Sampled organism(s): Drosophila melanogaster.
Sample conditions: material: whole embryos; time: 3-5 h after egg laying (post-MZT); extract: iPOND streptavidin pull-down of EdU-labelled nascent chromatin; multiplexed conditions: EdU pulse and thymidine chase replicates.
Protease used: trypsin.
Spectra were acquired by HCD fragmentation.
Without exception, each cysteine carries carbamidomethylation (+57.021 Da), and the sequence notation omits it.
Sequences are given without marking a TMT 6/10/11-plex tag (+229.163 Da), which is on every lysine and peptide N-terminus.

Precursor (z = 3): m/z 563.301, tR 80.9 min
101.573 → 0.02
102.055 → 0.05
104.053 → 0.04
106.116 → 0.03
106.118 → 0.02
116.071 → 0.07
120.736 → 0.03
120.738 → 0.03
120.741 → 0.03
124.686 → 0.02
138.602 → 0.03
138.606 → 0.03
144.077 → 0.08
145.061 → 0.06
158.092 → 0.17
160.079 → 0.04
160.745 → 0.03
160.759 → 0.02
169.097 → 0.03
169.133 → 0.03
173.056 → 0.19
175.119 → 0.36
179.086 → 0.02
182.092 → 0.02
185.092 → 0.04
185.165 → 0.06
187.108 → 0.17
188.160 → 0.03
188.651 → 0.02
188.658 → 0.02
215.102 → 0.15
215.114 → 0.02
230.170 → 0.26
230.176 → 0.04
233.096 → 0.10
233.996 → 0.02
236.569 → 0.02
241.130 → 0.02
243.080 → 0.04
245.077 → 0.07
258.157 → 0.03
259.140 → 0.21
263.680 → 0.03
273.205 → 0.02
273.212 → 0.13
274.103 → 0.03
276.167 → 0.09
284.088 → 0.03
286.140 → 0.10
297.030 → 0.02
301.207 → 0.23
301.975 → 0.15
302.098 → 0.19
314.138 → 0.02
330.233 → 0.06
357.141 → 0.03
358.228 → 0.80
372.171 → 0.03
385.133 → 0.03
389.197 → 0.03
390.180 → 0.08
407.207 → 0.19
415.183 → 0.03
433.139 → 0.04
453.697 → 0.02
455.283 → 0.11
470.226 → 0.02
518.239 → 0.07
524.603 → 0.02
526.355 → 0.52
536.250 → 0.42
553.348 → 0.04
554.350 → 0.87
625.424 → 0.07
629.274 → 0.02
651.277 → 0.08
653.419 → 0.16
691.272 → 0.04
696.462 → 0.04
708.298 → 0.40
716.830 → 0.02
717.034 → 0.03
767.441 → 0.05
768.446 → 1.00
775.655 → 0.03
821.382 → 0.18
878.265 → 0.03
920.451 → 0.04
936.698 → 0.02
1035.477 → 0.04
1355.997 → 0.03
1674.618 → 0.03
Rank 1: AGPVVDVLGDEMTR, probability 0.99
Modified residues: only the fixed ones; Elemental formula: C69[13C]4H123N18[15N]O24S; Share of listed intensity explained: 82%; Bonds covered: 13 of 13; Observed mass: 1686.881 Da
Fragment matches:
175.119 y1
276.167 y2
407.207 y3
536.250 y4
651.277 y5
708.298 y6
821.382 y7
920.451 y8
1035.477 y9
518.239 y9(2+)
301.207 b1
358.228 b2
455.283 b3
554.350 b4
653.419 b5
768.446 b6
158.092 y1-17
258.157 y2-18
259.140 y2-17
389.197 y3-18
390.180 y3-17
691.272 y6-17
273.212 a1
330.233 a2
526.355 a4
625.424 a5
145.061 int(GD-28)
173.056 int(GD)
187.108 int(VD-28)
215.102 int(VD)
233.096 int(MT)
245.077 int(DE)
284.088 int(GDE-18)
286.140 int(LGD)
302.098 int(GDE)
415.183 int(LGDE)
433.139 int(GDEM)
102.055 Imm-E
104.053 Imm-M
230.170 cleaved tag